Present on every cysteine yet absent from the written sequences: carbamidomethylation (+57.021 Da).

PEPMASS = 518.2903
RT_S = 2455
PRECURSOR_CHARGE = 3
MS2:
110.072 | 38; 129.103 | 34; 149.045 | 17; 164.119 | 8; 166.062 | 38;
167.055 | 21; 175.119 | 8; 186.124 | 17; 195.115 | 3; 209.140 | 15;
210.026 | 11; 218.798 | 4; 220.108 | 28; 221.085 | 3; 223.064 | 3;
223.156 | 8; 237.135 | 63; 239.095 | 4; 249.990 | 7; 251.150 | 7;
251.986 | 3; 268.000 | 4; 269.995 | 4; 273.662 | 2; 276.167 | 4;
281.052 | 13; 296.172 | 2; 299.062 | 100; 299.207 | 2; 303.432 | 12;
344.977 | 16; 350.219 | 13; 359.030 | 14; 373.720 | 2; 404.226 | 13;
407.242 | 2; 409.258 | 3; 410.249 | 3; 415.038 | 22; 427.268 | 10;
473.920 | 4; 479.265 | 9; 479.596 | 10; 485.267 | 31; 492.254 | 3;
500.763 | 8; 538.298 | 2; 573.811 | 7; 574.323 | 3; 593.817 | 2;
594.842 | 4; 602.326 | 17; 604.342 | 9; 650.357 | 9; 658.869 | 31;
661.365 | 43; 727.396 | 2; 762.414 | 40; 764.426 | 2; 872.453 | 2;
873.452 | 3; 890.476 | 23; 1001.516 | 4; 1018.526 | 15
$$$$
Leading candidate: VHLGKQQTGSIQTR
Confidence: 99%
Molecular formula: C65H113N23O21
Monoisotopic mass: 1551.8481 Da
Matched intensity: 51%
Cleavages seen: 12 of 13
Order not fixed by the main ion series: S10-I11
Peak labels: 237.135 [b2], 661.365 [y6], 762.414 [y7], 110.072 [imm H], 485.267 [y13^3+], 658.869 [y12^2+], 890.476 [y8], 602.326 [y11^2+], 186.124 [int. GK], 209.140 [a2], 1018.526 [y9], 350.219 [b3], 404.226 [y3], 427.268 [int. LGKQ], 604.342 [y5], 650.357 [y12-NH3^2+], 500.763 [y9-H2O^2+], 175.119 [y1], 223.156 [int. HL-CO], 251.150 [int. HL], 573.811 [y10^2+], 276.167 [y2], 873.452 [y8-NH3], 407.242 [b4], 299.207 [int. LGK], 872.453 [y8-H2O], 727.396 [y13^2+], 593.817 [y11-NH3^2+]

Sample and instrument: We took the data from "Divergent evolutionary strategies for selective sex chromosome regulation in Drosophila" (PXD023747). This sample is of Drosophila virilis origin. Conditions of this sample: treatment: FLAG-only control pull-down; extract: anti-FLAG affinity purification, on-bead tryptic digest. Digestion protease: trypsin. Mass spectrometer: Q Exactive HF. Fragmentation method: HCD.